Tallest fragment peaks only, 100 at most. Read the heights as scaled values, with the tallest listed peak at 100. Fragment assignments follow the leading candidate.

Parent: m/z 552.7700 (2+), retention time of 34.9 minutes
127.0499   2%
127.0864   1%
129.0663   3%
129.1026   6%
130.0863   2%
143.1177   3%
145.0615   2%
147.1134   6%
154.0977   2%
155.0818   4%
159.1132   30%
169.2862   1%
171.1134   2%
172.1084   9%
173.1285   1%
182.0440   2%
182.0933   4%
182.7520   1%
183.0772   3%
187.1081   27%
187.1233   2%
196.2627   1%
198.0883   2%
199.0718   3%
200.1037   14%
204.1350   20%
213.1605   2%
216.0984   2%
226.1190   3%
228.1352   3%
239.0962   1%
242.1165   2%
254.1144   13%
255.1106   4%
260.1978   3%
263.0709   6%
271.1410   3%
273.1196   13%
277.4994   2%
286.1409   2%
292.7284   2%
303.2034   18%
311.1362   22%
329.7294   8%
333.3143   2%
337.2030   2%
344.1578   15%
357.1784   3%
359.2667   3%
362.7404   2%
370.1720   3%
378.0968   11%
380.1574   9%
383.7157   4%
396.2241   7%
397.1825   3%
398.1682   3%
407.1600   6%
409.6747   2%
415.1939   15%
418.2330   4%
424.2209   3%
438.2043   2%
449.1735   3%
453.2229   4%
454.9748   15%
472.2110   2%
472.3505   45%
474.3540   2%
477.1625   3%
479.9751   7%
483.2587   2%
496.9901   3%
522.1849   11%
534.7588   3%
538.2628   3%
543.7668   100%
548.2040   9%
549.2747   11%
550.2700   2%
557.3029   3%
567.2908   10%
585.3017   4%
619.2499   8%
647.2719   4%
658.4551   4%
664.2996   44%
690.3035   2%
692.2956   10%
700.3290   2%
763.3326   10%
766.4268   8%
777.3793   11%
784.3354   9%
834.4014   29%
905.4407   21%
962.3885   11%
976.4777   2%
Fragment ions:
  147.1134 y1 +K
  204.1350 y2 +G
  303.2034 y3 +V
  418.2330 y4 +D
  549.2747 y5 +M
  664.2996 y6 +D
  777.3793 y7 +L
  834.4014 y8 +G
  905.4407 y9 +A
  453.2229 y9^2
  976.4777 y10 +A
  200.1037 b2 +QA
  271.1410 b3 +A
  129.1026 y1-H2O
  130.0863 y1-NH3
  187.1081 y2-NH3
  647.2719 y6-NH3
  182.0933 b2-H2O
  183.0772 b2-NH3
  254.1144 b3-NH3
  311.1362 b4-NH3
  424.2209 b5-NH3
  538.2628 b6-H2O
  784.3354 b8-H2O
  172.1084 a2
  543.7668 precursor-H2O^2
  129.0663 internal AG
  143.1177 internal GL-CO
  171.1134 internal GL
  286.1409 internal GLD
  357.1784 internal AGLD
Sequence: QAAGLDMDVGK [high, 99%]
Formula: C45H77N13O17S | Calculated monoisotopic mass: 1103.5281 Da | Mass error: -2.4 ppm | Explained intensity: 52% | Cleavages seen: 10 of 10 | Source protein: NAD kinase (NADK, O95544) | Position in protein: 265-275 | Precursor neutral mass: 1103.525 Da | Residues whose order the peaks leave open: none

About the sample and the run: The specimen is from Homo sapiens. Which fragmentation method? HCD.